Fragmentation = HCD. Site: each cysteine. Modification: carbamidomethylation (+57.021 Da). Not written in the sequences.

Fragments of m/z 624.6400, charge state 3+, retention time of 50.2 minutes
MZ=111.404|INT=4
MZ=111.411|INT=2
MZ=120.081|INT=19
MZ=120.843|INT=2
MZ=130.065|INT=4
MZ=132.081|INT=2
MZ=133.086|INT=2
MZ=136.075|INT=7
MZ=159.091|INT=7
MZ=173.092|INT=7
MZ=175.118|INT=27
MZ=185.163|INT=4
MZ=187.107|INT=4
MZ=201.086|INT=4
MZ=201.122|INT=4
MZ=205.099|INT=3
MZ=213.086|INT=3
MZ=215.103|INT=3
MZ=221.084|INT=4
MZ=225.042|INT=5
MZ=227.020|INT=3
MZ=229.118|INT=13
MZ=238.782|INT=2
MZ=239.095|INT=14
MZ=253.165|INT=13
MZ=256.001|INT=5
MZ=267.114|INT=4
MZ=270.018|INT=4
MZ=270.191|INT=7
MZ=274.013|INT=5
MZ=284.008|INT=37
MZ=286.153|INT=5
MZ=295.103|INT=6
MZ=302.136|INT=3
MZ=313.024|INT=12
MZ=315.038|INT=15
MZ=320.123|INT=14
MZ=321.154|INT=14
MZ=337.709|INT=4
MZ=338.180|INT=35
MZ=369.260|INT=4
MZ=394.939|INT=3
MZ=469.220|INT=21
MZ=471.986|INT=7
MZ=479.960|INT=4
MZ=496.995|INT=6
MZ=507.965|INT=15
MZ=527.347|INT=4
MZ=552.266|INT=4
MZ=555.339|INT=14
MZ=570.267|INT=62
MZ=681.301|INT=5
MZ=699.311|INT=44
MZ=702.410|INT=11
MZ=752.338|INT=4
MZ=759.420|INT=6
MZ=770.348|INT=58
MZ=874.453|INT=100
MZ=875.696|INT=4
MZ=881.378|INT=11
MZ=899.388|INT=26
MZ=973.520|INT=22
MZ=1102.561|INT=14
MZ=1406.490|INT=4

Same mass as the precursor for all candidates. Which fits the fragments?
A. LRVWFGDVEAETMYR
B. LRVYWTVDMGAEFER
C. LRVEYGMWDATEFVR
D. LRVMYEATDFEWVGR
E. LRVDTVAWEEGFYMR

A = LRVWFGDVEAETMYR.

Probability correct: 99%
Interpreted peaks:
ion	m/z
imm. F	120.08
imm. Y	136.08
imm. W	159.09
int EA-CO	173.09
y1	175.12
int DV-CO	187.11
int EA	201.09
int VE-CO	201.12
int DV	215.10
int VE	229.12
b2-NH3	253.17
b2	270.19
int VW	286.15
int AET	302.14
int FGD	320.12
y2-NH3	321.15
y2	338.18
b3	369.26
y3	469.22
b4	555.34
y4	570.27
y5-H2O	681.30
y5	699.31
b5	702.41
b6	759.42
y6	770.35
b7	874.45
y7-H2O	881.38
y7	899.39
b8	973.52
b9	1102.56